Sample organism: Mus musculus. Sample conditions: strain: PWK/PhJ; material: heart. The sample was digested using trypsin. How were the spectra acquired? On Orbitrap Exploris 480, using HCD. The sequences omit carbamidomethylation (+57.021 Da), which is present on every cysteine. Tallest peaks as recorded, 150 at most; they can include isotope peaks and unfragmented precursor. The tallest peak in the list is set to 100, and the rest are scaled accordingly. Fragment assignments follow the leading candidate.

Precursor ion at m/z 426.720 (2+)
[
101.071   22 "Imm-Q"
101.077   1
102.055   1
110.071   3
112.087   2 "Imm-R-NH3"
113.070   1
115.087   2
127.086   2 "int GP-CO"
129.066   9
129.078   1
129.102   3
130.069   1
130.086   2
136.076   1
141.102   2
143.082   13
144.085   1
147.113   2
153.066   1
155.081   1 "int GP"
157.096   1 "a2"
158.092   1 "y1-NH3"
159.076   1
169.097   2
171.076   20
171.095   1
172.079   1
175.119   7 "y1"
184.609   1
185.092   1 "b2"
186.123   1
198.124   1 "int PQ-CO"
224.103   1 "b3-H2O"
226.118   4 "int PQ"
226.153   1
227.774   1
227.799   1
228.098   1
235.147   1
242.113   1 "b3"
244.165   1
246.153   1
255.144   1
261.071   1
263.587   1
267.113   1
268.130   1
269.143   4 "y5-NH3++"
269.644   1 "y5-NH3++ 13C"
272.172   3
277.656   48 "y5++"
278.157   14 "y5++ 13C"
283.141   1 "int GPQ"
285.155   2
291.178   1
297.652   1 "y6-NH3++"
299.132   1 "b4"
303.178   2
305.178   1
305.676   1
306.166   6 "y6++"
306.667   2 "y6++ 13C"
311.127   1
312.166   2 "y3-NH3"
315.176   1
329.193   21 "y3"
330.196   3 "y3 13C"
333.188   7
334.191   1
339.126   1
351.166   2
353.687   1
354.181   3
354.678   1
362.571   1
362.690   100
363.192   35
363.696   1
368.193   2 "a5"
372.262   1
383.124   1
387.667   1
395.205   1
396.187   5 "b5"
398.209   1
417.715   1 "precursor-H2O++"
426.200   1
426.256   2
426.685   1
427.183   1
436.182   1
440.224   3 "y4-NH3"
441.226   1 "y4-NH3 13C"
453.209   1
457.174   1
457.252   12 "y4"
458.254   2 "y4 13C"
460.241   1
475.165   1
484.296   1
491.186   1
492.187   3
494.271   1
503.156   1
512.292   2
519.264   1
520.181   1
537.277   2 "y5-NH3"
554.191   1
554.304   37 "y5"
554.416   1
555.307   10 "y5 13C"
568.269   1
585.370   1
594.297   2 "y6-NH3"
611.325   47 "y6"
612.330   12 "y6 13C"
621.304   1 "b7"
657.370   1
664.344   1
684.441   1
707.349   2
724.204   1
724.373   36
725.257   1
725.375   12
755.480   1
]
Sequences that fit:
#1 PSGGPQPGR	likely, 70%
#2 PGPSGQPGR	unlikely, 5%